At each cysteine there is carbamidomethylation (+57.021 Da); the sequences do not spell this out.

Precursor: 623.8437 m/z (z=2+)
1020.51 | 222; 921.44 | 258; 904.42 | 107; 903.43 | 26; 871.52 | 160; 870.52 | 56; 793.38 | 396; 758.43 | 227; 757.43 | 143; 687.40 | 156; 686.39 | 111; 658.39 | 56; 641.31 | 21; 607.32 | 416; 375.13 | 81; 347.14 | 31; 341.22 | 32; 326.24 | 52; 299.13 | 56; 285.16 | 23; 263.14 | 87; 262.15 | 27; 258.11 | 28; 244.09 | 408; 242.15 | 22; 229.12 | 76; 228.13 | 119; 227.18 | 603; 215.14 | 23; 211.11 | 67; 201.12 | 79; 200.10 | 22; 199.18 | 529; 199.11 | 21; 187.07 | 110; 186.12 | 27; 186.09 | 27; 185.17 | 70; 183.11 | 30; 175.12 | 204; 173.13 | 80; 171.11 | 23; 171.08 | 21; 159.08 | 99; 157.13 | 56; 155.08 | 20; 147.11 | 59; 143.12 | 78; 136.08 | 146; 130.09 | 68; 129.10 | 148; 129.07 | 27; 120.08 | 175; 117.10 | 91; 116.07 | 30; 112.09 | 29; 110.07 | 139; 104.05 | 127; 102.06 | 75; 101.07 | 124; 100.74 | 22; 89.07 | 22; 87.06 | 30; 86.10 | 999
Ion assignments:
* 175.12 = y1+ +R
* 262.15 = y2+ +S
* 607.32 = y5+ +PFT
* 793.38 = y7+ +GE
* 921.44 = y8+ +Q
* 1020.51 = y9+ +V
* 227.18 = b2+ +LL
* 326.24 = b3+ +V
* 903.43 = y8-H2O+
* 904.42 = y8-NH3+
* 199.18 = a2+
* 186.09 = internal QG
* 228.13 = internal VQ
* 285.16 = internal VQG
* 341.22 = internal LVQ
* 86.10 = L/I immonium
* 101.07 = Q immonium
* 102.06 = E immonium
* 112.09 = R-NH3 immonium
* 120.08 = F immonium
Best match: LLVQGEPFTSR
Confidence in the match: high
Lower-ranked matches: none
Molecular formula: C56H91N15O17
Precursor mass error: +0.9 ppm
Explained intensity: 56%
Backbone bonds with an ion: 6 of 10
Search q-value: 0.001
Measured neutral mass: 1245.673 Da
Probably co-isolated: DAGMIAGLNVQR, charge 2, m/z 622.82; its peaks: b2+ 187.07, b3+ 244.09, b4+ 375.13, y6+ 686.39, y7+ 757.43, y8+ 870.52

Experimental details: Digested with trypsin. Instrument used: Q Exactive.